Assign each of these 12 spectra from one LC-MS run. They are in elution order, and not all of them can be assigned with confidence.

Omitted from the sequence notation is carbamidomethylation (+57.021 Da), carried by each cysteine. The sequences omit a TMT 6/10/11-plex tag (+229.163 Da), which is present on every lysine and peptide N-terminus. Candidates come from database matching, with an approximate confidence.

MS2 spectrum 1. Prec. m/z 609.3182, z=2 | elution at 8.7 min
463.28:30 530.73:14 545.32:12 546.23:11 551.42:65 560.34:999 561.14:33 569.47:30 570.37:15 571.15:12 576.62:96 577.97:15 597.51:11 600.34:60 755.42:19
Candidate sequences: unidentified

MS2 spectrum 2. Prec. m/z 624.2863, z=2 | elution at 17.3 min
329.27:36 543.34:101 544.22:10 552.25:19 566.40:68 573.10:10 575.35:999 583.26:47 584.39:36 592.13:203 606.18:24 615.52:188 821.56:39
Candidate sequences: none found

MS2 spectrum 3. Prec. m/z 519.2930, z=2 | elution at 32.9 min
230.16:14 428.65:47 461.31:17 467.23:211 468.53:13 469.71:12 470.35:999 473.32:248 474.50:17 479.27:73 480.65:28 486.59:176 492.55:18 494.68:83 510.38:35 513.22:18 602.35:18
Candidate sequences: {"GEGHRPR": 0.25}
Annotated peaks: 473.32 b3, 510.38 prec-H2O++, 474.50 b3 isotope

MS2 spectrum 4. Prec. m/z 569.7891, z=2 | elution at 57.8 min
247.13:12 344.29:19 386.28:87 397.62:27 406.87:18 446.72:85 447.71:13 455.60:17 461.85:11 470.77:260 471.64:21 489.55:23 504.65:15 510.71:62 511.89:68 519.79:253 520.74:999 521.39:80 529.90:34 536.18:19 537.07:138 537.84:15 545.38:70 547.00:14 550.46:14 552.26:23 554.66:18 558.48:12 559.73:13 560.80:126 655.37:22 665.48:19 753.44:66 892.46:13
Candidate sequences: not identified

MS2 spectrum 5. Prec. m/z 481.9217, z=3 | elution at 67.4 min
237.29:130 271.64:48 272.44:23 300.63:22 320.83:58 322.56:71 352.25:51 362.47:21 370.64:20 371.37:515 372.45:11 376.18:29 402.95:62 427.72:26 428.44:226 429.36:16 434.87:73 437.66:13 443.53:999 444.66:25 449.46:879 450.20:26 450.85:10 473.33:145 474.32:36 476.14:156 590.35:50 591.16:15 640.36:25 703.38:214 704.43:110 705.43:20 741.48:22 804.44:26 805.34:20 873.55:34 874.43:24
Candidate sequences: none found

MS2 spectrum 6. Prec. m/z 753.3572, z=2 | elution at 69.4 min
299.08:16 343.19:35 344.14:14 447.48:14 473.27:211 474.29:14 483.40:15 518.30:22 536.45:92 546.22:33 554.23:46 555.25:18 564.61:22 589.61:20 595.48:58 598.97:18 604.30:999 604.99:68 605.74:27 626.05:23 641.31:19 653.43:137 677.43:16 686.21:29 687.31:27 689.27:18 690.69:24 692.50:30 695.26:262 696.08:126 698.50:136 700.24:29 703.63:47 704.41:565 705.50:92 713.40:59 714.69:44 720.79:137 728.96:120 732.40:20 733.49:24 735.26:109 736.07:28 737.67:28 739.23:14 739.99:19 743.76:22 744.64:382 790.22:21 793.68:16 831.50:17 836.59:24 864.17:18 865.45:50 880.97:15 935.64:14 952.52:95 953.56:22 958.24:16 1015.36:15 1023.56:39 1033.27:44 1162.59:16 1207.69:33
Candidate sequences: not identified

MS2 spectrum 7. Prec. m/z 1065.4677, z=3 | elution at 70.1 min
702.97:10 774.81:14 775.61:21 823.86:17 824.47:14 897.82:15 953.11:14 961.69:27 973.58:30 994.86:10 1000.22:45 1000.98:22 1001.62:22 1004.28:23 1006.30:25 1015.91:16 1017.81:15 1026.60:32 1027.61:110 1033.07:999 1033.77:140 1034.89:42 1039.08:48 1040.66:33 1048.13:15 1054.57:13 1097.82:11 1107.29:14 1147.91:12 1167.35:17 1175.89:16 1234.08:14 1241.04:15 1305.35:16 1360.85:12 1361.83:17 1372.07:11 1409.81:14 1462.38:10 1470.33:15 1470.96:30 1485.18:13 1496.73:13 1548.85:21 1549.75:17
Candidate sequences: {"EEEEGGEGEEEDTKES[Phospho]EEEEK": 0.55, "EEEEGGEGEEEDT[Phospho]KESEEEEK": 0.35}
Too few site-determining ions to place the modification firmly.
Source protein: Neurofilament light polypeptide (Nefl, P08551)
Annotated peaks under the best match: 1004.28 b14++, 1548.85 y9-H3PO4, 1001.62 y12-H2O++, 1033.07 prec-H3PO4+++, 1549.75 y9-H3PO4 isotope

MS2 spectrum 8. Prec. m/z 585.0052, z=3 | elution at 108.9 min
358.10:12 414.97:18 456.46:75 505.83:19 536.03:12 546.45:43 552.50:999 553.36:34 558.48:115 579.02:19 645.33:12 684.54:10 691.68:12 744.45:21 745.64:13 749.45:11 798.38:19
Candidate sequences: {"GTQPTVEAGVAHK": 0.60}
Annotated peaks: -

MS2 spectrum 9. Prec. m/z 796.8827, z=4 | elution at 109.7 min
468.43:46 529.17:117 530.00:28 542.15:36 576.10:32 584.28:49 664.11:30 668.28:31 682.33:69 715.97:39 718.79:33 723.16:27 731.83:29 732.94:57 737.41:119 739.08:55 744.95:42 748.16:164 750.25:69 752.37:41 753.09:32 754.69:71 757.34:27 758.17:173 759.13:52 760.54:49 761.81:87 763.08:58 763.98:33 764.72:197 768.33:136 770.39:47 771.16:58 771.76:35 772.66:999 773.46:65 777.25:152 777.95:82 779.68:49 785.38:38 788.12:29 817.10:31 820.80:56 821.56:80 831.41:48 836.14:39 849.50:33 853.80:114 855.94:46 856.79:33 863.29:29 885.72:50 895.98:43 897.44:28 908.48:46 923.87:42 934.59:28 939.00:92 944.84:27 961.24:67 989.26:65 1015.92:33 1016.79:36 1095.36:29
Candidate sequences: no reliable match

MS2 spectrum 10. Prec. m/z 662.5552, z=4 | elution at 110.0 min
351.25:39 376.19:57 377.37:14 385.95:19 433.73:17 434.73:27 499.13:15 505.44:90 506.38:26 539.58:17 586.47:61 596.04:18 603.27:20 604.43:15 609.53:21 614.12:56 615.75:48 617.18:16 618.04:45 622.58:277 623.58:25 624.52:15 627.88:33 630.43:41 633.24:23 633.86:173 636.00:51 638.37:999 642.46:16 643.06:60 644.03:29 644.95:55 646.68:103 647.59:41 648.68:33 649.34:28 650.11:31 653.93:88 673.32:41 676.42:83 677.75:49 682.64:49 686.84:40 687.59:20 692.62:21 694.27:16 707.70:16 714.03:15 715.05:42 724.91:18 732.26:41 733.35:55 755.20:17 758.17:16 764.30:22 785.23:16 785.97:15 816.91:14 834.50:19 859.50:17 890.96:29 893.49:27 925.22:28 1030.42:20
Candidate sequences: unidentified

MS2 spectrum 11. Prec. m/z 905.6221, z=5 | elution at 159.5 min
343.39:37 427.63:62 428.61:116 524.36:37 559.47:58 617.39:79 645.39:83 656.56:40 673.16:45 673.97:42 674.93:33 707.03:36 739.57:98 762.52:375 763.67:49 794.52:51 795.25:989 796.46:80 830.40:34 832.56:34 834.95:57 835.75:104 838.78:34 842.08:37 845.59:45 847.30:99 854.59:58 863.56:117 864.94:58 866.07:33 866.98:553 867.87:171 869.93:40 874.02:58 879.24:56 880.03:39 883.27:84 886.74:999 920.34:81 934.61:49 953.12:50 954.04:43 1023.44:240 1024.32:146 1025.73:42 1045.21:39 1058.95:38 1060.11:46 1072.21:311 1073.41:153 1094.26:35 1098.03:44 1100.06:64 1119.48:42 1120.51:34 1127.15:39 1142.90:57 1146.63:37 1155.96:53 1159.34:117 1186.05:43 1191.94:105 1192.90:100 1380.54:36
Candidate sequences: unidentified

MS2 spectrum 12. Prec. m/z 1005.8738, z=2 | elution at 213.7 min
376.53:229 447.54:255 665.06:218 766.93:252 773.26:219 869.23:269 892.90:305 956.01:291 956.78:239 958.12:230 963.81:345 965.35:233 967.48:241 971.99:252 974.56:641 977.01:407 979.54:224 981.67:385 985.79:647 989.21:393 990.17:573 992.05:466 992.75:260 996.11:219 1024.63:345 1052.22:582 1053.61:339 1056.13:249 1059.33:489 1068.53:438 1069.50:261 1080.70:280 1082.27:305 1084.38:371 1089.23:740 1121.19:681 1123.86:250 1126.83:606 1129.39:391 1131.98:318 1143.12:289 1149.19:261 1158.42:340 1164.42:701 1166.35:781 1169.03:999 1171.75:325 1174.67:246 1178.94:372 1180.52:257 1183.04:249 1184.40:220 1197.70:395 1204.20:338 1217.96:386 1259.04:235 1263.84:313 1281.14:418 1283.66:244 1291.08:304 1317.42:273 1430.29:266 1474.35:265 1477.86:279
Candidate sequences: not identified

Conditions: Organism(s): Mus musculus. Striatum lysed in RIPA, acetone precipitated, reduced/alkylated, trypsin digested, TMT labelled and pooled; phosphopeptides enriched with Fe-NTA; nanoLC on PepMap C18 (240 min gradient), Orbitrap Fusion SPS-MS3. The sample: material: striatum; treatment: L-DOPA; extract: phosphopeptide enrichment (Fe-NTA). The proteins were cleaved with trypsin. Instrument and fragmentation method: Orbitrap Fusion, CID. MS2 resolution: low (0.5 m/z tolerance).